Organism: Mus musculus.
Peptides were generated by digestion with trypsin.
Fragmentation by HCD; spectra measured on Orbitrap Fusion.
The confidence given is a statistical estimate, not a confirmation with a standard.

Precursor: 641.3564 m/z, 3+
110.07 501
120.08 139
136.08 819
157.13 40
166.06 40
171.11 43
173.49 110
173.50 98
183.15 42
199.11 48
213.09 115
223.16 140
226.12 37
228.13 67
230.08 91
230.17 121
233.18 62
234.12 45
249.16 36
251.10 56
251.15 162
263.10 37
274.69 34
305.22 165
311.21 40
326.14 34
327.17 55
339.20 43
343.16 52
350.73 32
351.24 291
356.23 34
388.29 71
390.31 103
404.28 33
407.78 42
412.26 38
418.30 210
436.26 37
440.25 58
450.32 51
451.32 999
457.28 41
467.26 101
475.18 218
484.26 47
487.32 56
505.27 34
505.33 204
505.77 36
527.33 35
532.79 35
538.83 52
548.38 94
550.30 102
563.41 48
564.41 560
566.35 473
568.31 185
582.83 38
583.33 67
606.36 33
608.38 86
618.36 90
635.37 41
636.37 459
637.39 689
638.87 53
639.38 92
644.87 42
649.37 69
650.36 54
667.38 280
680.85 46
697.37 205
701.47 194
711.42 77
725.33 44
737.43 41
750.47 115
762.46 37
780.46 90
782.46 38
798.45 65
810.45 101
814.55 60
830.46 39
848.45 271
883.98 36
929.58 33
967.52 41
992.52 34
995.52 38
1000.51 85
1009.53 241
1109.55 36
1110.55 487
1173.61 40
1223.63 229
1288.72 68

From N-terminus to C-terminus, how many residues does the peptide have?
15 residues long.

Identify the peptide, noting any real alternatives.
TPAGLQVLNDYLADK(tmtpro) (confidence 0.99)

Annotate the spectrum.
136.08	immonium Y
171.11	a2
199.11	b2
226.12	internal PAG
305.22	intact tag
327.17	b4
339.20	internal PAGL
343.16	internal LND
412.26	a5
440.25	b5
451.32	y1
467.26	internal PAGLQ
550.30	b6-H2O
566.35	y2
568.31	b6
637.39	y3
649.37	b7-H2O
667.38	b7
750.47	y4
762.46	b8-H2O
780.46	b8
798.45	y11^2
1009.53	b10

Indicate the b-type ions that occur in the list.
b2, b4, b5, b6, b7, b8 and b10.